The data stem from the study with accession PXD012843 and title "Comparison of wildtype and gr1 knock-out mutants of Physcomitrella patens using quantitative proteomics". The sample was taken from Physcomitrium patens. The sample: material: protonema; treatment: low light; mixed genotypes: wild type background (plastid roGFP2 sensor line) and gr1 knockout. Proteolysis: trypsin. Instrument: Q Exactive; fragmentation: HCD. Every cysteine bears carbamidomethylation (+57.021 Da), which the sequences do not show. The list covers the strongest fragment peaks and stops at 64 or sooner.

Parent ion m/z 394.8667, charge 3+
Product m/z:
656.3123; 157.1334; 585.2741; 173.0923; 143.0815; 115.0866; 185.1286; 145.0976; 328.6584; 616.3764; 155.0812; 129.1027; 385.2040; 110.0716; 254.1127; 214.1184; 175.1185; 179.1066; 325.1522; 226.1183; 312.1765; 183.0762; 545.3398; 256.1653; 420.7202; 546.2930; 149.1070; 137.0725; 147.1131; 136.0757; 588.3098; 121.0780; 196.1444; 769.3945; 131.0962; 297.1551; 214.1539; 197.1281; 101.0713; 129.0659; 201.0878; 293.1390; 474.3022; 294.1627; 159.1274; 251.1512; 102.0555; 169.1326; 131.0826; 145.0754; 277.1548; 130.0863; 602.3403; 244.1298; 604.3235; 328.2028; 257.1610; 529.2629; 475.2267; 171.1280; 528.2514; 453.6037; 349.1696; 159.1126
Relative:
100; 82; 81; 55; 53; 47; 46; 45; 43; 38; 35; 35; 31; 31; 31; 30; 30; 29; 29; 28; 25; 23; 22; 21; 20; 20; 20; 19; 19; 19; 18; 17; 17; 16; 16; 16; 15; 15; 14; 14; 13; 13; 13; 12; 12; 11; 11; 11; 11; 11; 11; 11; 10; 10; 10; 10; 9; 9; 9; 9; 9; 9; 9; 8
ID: EAAAALAGSEHR (firm)
Elemental formula: C48H79N17O18
Intensity explained: 41%
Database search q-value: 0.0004
Source protein: 5-methyltetrahydropteroyltriglutamate--homocysteine S-methyltransferase (LOC112277871, A9U0A5)
Residues: 399-410
Protein's organism: Physcomitrium patens
Peaks accounted for: y1 at 175.1185; y2 at 312.1765; y4 at 528.2514; y5 at 585.2741; y5²⁺ at 293.1390; y6 at 656.3123; y6²⁺ at 328.6584; y7 at 769.3945; y7²⁺ at 385.2040; y8²⁺ at 420.7202; b2 at 201.0878; b2-H2O at 183.0762; b3-H2O at 254.1127; b4-H2O at 325.1522; a1 at 102.0555; a2 at 173.0923; a3 at 244.1298; internal AAA at 214.1184; internal AAL at 256.1653; imm(H) at 110.0716